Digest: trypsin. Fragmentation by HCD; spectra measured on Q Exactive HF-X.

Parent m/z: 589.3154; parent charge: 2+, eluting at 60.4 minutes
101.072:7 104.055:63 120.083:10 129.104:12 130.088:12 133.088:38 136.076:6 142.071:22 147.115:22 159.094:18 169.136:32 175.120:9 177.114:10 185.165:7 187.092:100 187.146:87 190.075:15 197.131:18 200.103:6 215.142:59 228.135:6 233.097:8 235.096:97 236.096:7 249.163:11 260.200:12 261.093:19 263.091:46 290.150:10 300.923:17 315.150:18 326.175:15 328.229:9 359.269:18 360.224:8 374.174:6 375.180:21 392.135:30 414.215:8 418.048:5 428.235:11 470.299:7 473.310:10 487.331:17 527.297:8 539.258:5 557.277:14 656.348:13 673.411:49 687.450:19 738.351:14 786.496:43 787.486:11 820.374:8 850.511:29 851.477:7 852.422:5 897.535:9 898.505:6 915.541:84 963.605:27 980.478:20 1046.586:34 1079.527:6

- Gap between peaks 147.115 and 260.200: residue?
  The observed gap, 113.085, agrees with the residue mass of leucine or isoleucine (L/I), 113.084.

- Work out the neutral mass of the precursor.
  (m/z − 1.00728) × 2 = 1176.616 Da.

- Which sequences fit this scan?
  MMELWQVLK
Estimated probability: 0.99
Could also be: none

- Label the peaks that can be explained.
  235.096 a2, 915.541 y7, 104.055 Imm-M, 673.411 y5, 263.091 b2, 786.496 y6, 1046.586 y8, 392.135 b3, 147.115 y1, 261.093 int. ME, 359.269 y3, 315.150 int. WQ, 159.094 Imm-W, 487.331 y4, 557.277 int. ELWQ, 260.200 y2, 130.088 y1-NH3, 129.104 y1-H2O, 428.235 int. LWQ, 897.535 y7-H2O, 233.097 int. ME-CO, 470.299 y4-NH3, 101.072 Imm-Q, 228.135 int. QV

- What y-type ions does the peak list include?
  y1, y2, y3, y4, y5, y6, y7 and y8.

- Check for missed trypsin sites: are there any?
  Missed sites: 0.

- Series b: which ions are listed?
  b2 and b3.